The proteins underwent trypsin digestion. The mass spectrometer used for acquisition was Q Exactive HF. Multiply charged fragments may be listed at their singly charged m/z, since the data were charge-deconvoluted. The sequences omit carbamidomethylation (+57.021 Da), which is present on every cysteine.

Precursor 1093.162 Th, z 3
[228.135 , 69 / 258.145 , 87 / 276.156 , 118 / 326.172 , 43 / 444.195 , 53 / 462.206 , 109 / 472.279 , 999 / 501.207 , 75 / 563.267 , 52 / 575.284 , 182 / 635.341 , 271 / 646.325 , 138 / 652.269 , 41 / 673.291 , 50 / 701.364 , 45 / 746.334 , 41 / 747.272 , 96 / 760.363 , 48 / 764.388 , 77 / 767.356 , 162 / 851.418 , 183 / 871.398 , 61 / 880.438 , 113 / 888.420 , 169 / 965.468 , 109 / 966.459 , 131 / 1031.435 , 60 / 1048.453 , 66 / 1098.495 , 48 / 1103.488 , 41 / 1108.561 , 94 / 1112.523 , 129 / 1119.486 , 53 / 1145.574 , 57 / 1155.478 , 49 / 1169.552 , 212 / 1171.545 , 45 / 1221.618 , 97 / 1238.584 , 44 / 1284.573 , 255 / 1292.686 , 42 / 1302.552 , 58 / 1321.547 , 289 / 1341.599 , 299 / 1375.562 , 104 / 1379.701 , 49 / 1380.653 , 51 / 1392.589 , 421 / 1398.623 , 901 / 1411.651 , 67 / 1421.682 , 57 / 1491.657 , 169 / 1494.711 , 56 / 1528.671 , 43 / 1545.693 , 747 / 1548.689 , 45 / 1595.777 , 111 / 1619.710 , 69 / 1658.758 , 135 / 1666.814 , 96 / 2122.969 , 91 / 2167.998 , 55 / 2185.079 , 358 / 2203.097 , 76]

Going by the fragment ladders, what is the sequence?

The 3+ precursor at m/z 1093.162 corresponds to a neutral mass of 3276.464 Da.

The y-ion series, read from the C-terminus, with a start of 19.018 (water plus a proton):
y2 276.156: +257.138 = maybe E + K, or R + T; order not shown
y4 472.279: +196.123 = maybe P + V; order not shown
y5 635.341: +163.062 = Y
y6 764.388: +129.047 = E
y7 851.418: +87.030 = S
y8 965.468: +114.050 = N
y9 1112.523: +147.055 = F
y10 1169.552: +57.029 = G
y11 1284.573: +115.021 = tentatively D
y12 1341.599: +57.026 = G
y13 1398.623: +57.024 = G
y14 1545.693: +147.070 = F
y15 1658.758: +113.065 = L/I
The whole peptide (MH+) lies 1618.71 above the last y ion, matching an unread stretch

b fragments, read from the N-terminus, starting with one proton (1.007):
b? 462.206: +461.199 = an unread stretch
b? 575.284: +113.078 = L/I
b? 646.325: +71.041 = A
b? 760.363: +114.038 = N
b? 888.420: +128.057 = Q
b? 1048.453: +160.033 = C(+57.02)
b? 1119.486: +71.033 = A
b? 1321.547: +202.061 = maybe A + M, or D + S; order not shown
b? 1392.589: +71.042 = A
b? 1491.657: +99.068 = V
b? 1619.710: +128.053 = Q

These steps get as far as (461.199 Da)LANQCA(202.061 Da)AVQLFGG(115.021 Da)GFNSEY(196.123 Da)(257.138 Da), leaving the gaps open. L stands for leucine or isoleucine, which have the same mass.

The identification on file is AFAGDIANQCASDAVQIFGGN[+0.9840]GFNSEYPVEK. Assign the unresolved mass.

AFAGD accounts for the 461.199 gap (calc. 461.191).
SD accounts for the 202.061 gap (calc. 202.059).
N[+0.9840] accounts for the 115.021 gap (calc. 115.027).
PV accounts for the 196.123 gap (calc. 196.121).
EK accounts for the 257.138 gap (calc. 257.138).
Peptide mass: 3276.467 Da (calculated).

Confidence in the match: high
Fragment matches:
m/z 228.135: VQ internal
m/z 258.145: y2-H2O
m/z 276.156: y2
m/z 326.172: PVE internal
m/z 444.195: b5-H2O
m/z 462.206: b5
m/z 472.279: y4
m/z 575.284: b6
m/z 635.341: y5
m/z 646.325: b7
m/z 760.363: b8
m/z 764.388: y6
m/z 851.418: y7
m/z 871.398: b9-NH3
m/z 888.420: b9
m/z 965.468: y8
m/z 1031.435: b10-NH3
m/z 1048.453: b10
m/z 1112.523: y9
m/z 1119.486: b11
m/z 1169.552: y10
m/z 1284.573: y11
m/z 1321.547: b13
m/z 1341.599: y12
m/z 1375.562: b14-NH3
m/z 1392.589: b14
m/z 1398.623: y13
m/z 1491.657: b15
m/z 1528.671: y14-NH3
m/z 1545.693: y14
m/z 1619.710: b16
m/z 1658.758: y15